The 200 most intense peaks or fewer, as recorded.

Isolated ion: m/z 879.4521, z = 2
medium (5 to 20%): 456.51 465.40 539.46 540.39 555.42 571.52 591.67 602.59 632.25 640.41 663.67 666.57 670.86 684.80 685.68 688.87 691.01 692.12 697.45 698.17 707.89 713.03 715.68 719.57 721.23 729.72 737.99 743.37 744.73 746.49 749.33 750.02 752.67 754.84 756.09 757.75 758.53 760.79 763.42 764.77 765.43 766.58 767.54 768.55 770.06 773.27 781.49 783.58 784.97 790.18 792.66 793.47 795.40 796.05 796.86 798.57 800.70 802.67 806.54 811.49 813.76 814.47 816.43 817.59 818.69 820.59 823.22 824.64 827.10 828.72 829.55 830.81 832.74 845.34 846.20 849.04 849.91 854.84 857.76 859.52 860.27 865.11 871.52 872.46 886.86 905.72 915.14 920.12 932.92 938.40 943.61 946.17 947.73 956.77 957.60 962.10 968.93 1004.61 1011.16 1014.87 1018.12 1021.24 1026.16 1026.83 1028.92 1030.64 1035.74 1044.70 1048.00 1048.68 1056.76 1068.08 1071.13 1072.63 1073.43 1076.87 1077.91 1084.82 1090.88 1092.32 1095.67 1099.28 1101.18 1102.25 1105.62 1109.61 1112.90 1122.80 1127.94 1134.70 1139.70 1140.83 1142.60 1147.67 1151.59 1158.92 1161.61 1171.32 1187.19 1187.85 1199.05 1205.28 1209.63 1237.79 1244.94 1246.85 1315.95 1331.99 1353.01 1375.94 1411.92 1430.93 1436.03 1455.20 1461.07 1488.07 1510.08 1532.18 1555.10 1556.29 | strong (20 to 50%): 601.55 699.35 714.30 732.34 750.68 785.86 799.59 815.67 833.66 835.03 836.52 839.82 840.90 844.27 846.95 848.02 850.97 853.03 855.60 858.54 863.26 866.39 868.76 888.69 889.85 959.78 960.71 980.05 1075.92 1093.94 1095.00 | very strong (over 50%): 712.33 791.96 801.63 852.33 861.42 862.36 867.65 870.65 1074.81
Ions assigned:
- y6, 601.55
- y8 +SI, 801.63
- y9 +S, 888.69
- y10 +A, 959.78
- y11 +D, 1074.81
- y12 +L, 1187.85
- b6, 571.52
- b8 +LD, 799.59
- b10 +AS, 957.60
- b11 +S, 1044.70
- y8-H2O, 783.58
- y11-H2O, 1056.76
- b15-H2O, 1411.92
- b7-H2O or y14^2+, 666.57
- y6 isotope, 602.59
- b8 isotope, 800.70
- y8 isotope, 802.67
- y10 isotope, 960.71
- y11 isotope, 1075.92
Best match: LLAESGLDASSINGTGPR (99%)
Modified residues: none
Elemental formula: C73H124N22O28
Precursor error: -3.4 ppm
Share of listed intensity explained: 14%
Bonds covered: 7 of 17
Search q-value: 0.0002
Observed mass: 1756.890 Da
Order taken from the database: L1-G6, N13-R18

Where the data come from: Sample from Selaginella moellendorffii. Sample conditions: run type: fraction series; material: green tissue; extract: native protein extract, size exclusion chromatography; fraction: SEC fraction 06. Protease for the digest: trypsin. Data acquired on Orbitrap Fusion Lumos. Expect fragment mass errors of up to 0.5 m/z.